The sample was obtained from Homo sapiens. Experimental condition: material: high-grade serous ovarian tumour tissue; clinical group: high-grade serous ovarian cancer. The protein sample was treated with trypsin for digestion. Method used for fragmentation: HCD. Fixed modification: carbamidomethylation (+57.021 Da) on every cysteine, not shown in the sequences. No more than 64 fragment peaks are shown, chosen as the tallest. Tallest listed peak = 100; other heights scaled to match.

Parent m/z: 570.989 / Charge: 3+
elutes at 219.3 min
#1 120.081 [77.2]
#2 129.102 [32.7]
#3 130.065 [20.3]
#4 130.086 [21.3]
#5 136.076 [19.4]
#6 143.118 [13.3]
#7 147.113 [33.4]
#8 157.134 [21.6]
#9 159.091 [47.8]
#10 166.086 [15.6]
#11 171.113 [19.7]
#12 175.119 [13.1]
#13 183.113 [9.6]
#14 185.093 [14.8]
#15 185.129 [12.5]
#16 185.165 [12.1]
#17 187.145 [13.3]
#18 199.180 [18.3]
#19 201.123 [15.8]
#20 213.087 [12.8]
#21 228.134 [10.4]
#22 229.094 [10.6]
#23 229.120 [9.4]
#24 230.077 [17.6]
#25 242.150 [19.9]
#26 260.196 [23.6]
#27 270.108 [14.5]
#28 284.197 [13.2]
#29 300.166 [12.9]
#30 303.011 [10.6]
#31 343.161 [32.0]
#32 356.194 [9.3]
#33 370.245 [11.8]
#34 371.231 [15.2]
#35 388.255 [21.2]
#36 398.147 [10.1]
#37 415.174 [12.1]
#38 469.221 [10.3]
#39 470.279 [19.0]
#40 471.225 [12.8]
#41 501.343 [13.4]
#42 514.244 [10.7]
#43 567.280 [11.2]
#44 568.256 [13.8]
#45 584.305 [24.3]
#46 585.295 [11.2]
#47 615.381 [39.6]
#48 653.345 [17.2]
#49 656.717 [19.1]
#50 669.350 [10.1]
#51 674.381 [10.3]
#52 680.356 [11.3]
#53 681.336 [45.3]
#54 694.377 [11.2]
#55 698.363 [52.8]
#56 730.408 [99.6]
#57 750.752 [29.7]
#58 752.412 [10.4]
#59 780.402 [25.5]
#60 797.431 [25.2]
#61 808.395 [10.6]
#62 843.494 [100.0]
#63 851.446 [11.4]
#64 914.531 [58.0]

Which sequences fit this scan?
LGIWGGNVALDNLQIK, 99%

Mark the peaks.
- 843.494: y7
- 730.408: y6
- 914.531: y8
- 698.363: b7
- 159.091: imm W
- 681.336: b7-NH3
- 615.381: y5
- 147.113: y1
- 129.102: y1-H2O
- 343.161: internal LDN
- 780.402: b8-NH3
- 797.431: b8
- 260.196: y2
- 157.134: internal AL-CO
- 130.086: y1-NH3
- 388.255: y3
- 242.150: internal LQ
- 171.113: b2
- 470.279: b4
- 230.077: internal DN
- 201.123: internal LD-CO
- 371.231: y3-NH3
- 501.343: y4
- 143.118: a2
- 284.197: b3
- 185.129: internal AL
- 415.174: internal WGGN
- 370.245: y3-H2O
- 851.446: b9-NH3
- 680.356: b7-H2O
- 229.094: internal GGN
- 228.134: internal NL
- 229.120: internal LD
- 356.194: internal NLQ

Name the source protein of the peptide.
Intermembrane lipid transfer protein VPS13C (VPS13C, Q709C8), residues 29 to 44.